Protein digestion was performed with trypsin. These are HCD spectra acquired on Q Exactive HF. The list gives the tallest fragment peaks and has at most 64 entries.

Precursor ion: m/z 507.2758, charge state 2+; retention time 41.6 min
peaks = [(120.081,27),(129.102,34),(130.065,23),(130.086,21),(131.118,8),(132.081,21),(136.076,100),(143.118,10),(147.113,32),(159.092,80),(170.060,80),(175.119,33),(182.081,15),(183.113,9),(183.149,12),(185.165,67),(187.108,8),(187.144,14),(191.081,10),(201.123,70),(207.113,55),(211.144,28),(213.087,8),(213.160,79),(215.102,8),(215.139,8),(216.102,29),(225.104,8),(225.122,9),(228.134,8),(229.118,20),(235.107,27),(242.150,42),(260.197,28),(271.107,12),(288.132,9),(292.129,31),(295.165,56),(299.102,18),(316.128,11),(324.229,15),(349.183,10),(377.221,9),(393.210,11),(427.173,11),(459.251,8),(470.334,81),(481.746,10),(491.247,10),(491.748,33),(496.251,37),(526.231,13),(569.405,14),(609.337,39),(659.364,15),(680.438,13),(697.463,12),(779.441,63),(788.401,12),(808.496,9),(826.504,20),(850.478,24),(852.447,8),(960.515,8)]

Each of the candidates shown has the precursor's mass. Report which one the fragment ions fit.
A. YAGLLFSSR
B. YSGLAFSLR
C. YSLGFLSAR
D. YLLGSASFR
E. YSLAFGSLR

The peptide is YAGLLFSSR (A). Count of matched b and y ions: 8 for A, 2 for B, 2 for C, 2 for D and 2 for E.

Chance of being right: 99%
Assigned peaks: {"F immonium": 120.081, "Y immonium": 136.076, "y1": 175.119, "a2": 207.113, "b2": 235.107, "internal-AGL": 242.150, "b3": 292.129, "y3": 349.183, "y4": 496.251, "y5": 609.337, "y7": 779.441, "y8": 850.478}